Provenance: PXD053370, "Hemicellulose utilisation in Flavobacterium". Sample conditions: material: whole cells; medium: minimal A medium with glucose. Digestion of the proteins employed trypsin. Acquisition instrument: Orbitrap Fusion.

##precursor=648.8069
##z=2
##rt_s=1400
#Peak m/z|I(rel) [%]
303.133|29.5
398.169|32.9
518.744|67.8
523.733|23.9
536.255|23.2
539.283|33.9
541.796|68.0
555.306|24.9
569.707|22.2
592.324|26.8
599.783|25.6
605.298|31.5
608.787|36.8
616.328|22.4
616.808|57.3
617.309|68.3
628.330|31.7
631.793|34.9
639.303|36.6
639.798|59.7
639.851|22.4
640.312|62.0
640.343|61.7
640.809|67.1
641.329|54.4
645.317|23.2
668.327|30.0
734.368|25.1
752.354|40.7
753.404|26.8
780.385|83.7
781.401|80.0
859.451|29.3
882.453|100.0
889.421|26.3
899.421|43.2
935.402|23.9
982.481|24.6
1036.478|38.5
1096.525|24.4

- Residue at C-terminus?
  Lysine, symbol K.

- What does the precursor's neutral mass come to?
  With 1.00728 as the proton mass, (m/z − 1.00728) × 2 = 1295.599 Da.

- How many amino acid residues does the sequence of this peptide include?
  The peptide is 10 residues long.

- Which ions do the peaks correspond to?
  {"y6+": 752.354, "y7+": 899.421, "y8+": 1036.478, "y8++": 518.744, "b7+": 935.402, "parent-CH4SO++": 616.808, "parent-H2O++": 639.798, "parent-CH4SO++ M+1": 617.309}

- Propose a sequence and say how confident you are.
  M(ox)IHFFENQSK
Estimated confidence: 0.99
Could also be: none found

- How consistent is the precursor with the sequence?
  The error is +1.8 ppm relative to the theoretical m/z of 648.8057.